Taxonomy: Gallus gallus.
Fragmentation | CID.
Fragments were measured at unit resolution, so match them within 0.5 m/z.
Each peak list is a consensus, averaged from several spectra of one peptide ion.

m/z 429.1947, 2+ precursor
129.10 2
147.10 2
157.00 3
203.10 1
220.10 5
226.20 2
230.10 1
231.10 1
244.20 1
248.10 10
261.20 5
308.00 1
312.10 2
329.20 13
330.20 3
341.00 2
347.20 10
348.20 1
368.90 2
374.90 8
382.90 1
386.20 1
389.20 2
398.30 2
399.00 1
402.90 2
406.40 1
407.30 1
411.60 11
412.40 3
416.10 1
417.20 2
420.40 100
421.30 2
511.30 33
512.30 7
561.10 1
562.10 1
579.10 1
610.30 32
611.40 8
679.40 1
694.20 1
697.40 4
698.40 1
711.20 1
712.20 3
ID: C(+57.02)SVSYNK
Confidence: confident
Alternative assignments: none close
Modified residues: carbamidomethylation on C1
Elemental formula: C35H56N10O13S
Bond coverage: 4 of 6
Organism: Gallus gallus
Order not shown by the fragments: S4-Y5, N6-K7
Assigned peaks: 129.10 y1-18; 220.10 a2; 248.10 b2; 261.20 y2; 329.20 b3-18; 347.20 b3; 417.20 b4-17; 420.40 parent-18(2+); 511.30 y4; 512.30 y4 iso1; 610.30 y5; 611.40 y5 iso1; 697.40 y6; 698.40 y6 iso1